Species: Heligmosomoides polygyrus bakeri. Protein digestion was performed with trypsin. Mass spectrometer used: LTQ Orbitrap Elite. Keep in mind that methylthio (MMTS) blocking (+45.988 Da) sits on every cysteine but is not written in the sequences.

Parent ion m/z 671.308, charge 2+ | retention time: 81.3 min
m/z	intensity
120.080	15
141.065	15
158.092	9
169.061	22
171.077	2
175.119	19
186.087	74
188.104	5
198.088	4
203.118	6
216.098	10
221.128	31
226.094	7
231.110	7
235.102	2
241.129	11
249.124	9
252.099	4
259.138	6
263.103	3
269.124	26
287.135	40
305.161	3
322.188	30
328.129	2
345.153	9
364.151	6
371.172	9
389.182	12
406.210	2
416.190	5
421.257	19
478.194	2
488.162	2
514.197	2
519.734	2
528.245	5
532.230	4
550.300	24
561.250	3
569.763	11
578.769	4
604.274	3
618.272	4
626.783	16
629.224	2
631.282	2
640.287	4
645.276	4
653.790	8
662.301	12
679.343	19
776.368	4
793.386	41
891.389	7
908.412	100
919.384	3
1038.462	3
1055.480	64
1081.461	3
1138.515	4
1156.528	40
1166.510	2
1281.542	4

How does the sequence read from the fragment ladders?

The precursor ion (m/z 671.308, charge 2+) has a neutral mass of 1340.601 Da.

The y-ion series, read from the C-terminus, with a start of 19.018 (water plus a proton):
y1 175.119: +156.101 = R
y2 322.188: +147.069 = F
y3 421.257: +99.069 = V
y4 550.300: +129.043 = E
y5 679.343: +129.043 = E
y6 793.386: +114.043 = N
y7 908.412: +115.026 = D
y8 1055.480: +147.068 = F
y9 1156.528: +101.048 = T
Spacing between the final y ion and MH+: 185.08 = possibly A + N, or G + Q (order not shown)

b ladder from the N-terminus, baseline proton = 1.007:
b2 186.087: +185.080 = possibly A + N, or G + Q (order not shown)
b3 287.135: +101.048 = T

Together the steps give [185.080]TFDNEEVFR, with each open stretch written as its mass.

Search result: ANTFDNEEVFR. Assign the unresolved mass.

AN weighs 185.080, for the gap of 185.080.
Whole peptide: calculated 1340.600 Da, measured 1340.601.

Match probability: 0.99
Identified fragments: {"y1": 175.12, "y2": 322.19, "y3": 421.26, "y4": 550.30, "y5": 679.34, "y6": 793.39, "y7": 908.41, "y8": 1055.48, "y8(2+)": 528.25, "y9": 1156.53, "y9(2+)": 578.77, "b2": 186.09, "b3": 287.14, "y2-NH3": 305.16, "y7-NH3": 891.39, "y8-NH3": 1038.46, "y8-NH3(2+)": 519.73, "y9-H2O": 1138.52, "y9-H2O(2+)": 569.76, "y10-H2O(2+)": 626.78, "b2-NH3": 169.06, "b3-H2O": 269.12, "b4-H2O": 416.19, "a2": 158.09, "a3": 259.14, "precursor-H2O(2+)": 662.30, "internal NT-CO": 188.10, "internal NT-H2O": 198.09, "internal NT": 216.10, "internal TF-CO": 221.13, "internal TF": 249.12, "internal FD": 263.10, "internal TFD": 364.15, "internal NTFD": 478.19, "internal DNEE": 488.16, "imm(F)": 120.08}